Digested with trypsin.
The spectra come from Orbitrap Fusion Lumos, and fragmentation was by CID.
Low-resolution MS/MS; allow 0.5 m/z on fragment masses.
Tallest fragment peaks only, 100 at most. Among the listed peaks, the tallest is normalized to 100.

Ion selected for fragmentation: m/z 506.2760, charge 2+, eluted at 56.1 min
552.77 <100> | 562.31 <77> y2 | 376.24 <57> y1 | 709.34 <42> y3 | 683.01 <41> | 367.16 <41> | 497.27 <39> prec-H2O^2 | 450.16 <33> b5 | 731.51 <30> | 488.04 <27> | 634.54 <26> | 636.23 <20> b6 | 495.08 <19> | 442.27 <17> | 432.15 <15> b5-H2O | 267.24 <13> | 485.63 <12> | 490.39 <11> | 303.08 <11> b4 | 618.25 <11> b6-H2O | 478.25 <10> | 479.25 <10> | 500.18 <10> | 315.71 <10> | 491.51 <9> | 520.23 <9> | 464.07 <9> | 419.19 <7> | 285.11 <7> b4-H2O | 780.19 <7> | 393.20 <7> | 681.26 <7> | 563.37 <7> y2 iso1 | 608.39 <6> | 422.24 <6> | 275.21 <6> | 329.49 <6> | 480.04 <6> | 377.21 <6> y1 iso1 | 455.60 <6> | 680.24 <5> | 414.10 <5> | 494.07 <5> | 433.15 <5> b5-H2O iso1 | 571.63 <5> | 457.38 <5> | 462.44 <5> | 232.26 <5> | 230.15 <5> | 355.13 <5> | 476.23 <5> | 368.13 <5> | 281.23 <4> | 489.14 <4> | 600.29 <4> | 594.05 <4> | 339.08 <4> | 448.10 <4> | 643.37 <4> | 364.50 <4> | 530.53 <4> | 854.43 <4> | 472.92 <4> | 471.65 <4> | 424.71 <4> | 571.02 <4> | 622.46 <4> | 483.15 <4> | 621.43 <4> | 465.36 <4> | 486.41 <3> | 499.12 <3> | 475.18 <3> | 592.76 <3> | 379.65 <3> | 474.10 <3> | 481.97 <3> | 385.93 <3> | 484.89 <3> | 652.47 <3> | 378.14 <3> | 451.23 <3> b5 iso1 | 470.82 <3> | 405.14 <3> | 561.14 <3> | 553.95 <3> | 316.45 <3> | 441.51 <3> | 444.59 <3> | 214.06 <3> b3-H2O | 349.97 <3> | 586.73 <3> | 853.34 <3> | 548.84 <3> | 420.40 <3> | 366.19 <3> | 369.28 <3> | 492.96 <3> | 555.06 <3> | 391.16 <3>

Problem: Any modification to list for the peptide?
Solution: Yes, this peptide has a TMT 6/10/11-plex tag on K7.

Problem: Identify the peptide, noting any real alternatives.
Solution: SSGAFWK(+229.16)
Estimated confidence: very strong

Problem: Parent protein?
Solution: Zinc-alpha-2-glycoprotein (AZGP1, P25311), residues 130 to 136.